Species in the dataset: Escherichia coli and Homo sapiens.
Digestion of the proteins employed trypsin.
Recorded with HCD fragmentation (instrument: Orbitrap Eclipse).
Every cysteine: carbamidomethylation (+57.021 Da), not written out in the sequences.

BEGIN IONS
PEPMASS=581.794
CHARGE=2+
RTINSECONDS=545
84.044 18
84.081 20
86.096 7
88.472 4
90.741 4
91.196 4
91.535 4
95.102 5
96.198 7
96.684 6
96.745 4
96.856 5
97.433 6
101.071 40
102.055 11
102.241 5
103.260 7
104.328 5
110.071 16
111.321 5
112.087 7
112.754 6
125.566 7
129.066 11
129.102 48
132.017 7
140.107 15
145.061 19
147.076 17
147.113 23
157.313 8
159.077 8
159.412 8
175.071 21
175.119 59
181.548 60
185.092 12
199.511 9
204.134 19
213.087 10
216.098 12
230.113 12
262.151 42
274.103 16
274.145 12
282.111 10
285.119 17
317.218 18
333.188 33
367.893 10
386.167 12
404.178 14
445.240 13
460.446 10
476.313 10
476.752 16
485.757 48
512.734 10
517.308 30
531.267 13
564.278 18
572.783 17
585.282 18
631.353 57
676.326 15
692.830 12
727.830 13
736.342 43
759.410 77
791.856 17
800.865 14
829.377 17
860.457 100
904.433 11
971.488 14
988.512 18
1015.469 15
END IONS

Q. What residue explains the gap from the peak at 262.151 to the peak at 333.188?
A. The spacing comes out at 71.037. That corresponds to alanine (A), residue mass 71.037.

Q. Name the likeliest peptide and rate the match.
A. SSQTQNK[Propionyl]ASR
ID confidence: 90%
Competing matches: none

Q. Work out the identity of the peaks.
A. 84.044: Imm-Q-NH3 | 101.071: Imm-Q | 112.087: Imm-R-NH3 | 147.076: a2 | 159.077: internal AS | 175.071: b2 | 175.119: y1 | 216.098: internal SQ | 230.113: internal QT | 262.151: y2 | 285.119: b3-H2O | 333.188: y3 | 386.167: b4-H2O | 404.178: b4 | 485.757: y8-H2O++ | 517.308: y4 | 572.783: p-H2O++ | 631.353: y5 | 759.410: y6 | 860.457: y7 | 971.488: y8-NH3 | 988.512: y8

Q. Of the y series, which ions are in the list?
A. y1, y2, y3, y4, y5, y6, y7 and y8.

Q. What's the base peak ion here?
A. m/z 860.457 is assigned as y7, that is, the last 7 residues (TQNKASR), charge 1+.

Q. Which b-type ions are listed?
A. b2 and b4.